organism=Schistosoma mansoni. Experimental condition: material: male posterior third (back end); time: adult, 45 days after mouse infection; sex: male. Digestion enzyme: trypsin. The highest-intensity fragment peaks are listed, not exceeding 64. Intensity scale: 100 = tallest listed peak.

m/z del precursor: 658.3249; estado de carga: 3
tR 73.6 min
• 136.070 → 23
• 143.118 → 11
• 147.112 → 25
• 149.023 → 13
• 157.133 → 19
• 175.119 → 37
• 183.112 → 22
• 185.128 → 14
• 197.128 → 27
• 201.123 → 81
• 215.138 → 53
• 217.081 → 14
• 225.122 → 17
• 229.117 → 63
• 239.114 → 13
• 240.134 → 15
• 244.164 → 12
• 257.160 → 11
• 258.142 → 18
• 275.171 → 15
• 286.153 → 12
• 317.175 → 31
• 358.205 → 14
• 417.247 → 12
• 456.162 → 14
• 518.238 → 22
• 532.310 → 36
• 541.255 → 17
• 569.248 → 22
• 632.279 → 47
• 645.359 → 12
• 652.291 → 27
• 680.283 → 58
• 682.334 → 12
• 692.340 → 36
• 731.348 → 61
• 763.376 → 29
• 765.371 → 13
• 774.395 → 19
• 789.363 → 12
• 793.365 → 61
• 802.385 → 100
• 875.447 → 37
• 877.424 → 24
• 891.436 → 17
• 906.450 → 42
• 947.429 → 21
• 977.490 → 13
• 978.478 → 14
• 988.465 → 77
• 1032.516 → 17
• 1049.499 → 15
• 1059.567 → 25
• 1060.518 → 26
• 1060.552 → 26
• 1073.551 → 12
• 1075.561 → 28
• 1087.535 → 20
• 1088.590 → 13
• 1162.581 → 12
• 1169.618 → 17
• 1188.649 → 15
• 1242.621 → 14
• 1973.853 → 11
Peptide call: ELGC(+57.02)THILATNAC(+57.02)GSLQK
Match probability: 99%
Share of listed intensity explained: 29%
Ion assignments:
m/z 147.112: y(1)
m/z 215.138: a(2)
m/z 225.122: b(2)-H2O
m/z 257.160: y(2)-H2O
m/z 258.142: y(2)-NH3
m/z 275.171: y(2)
m/z 532.310: y(5)
m/z 680.283: b(6)-H2O
m/z 692.340: y(6)
m/z 763.376: y(7)
m/z 793.365: b(15)^2
m/z 877.424: y(8)
m/z 906.450: b(8)-H2O
m/z 977.490: b(9)-H2O
m/z 978.478: y(9)
m/z 1049.499: y(10)
m/z 1162.581: y(11)